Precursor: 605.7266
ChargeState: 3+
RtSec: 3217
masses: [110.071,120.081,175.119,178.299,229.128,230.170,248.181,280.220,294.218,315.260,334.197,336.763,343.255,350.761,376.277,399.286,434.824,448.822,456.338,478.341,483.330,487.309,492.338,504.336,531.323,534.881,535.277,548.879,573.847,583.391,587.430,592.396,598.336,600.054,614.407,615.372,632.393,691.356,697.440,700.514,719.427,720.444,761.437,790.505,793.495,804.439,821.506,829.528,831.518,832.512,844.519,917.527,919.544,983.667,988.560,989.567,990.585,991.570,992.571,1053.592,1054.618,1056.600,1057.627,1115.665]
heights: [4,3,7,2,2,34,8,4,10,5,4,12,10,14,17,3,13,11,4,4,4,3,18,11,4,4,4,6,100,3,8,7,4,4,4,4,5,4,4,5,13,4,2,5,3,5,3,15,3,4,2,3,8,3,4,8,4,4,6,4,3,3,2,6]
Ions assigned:
230.170 → intact tag
294.218 → b1^2+
350.761 → b2^2+
376.277 → y1
399.286 → b3^2+
448.822 → b4^2+
483.330 → b5-18^2+
487.309 → y2-17
492.338 → b5^2+
504.336 → y2
548.879 → b6^2+
583.391 → b7-18^2+
587.430 → b1
592.396 → b7^2+
600.054 → parent-17^3+
615.372 → y3-17
632.393 → y3
700.514 → b2
719.427 → y4
832.512 → y5
919.544 → y6
983.667 → b5
1115.665 → y8
Shortlist:
  (tmt)-K(tmt)LPVSLSQQK(tmt) - 99%
Elemental formula: C74[13C]12H150N17[15N]3O21; Precursor mass error: -1.0 ppm; Share of listed intensity explained: 41%; Bonds covered: 9 of 9; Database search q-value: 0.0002

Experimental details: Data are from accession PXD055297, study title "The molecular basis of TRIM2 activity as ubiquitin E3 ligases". The study covers Homo sapiens and Mus musculus. Conditions of this sample: method: TMT isobaric labelling, high pH reversed-phase fractionation, nanoLC-MS/MS DDA; fraction: fraction 7. Peptides were produced with trypsin as the protease. Method used for fragmentation: HCD.